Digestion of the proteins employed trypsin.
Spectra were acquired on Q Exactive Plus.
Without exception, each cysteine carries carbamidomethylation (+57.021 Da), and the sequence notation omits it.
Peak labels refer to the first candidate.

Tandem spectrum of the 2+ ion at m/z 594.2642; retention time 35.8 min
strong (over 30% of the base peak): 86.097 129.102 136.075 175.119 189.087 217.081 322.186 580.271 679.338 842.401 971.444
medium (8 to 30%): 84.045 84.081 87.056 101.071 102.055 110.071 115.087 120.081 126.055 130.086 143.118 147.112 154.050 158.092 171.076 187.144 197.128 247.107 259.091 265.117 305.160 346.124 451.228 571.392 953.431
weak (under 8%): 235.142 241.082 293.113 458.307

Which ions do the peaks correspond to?
E-H2O immonium at 84.045, E immonium at 102.055, F immonium at 120.081, Y immonium at 136.075, y1-NH3 at 158.092, y1 at 175.119, a2 at 189.087, b2 at 217.081, int. EE-H2O at 241.082, int. EE at 259.091, int. EY-CO at 265.117, int. EY at 293.113, y2-NH3 at 305.160, y2 at 322.186, b3 at 346.124, y3 at 451.228, y4 at 580.271, y5 at 679.338, y6 at 842.401, y7-H2O at 953.431, y7 at 971.444

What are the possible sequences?
- SEEYVEEFR | firm, 99%

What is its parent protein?
SEP domain-containing protein (PTTT1_LOCUS46761, A0A8J9SG95), residues 53 to 61.

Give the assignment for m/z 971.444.
Assignment for m/z 971.444: y7, i.e. the last 7 residues (EYVEEFR), charge 1+.

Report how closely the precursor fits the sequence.
With a calculated m/z of 594.2644, the error comes to -0.3 ppm.

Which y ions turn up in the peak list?
y1, y2, y3, y4, y5, y6 and y7.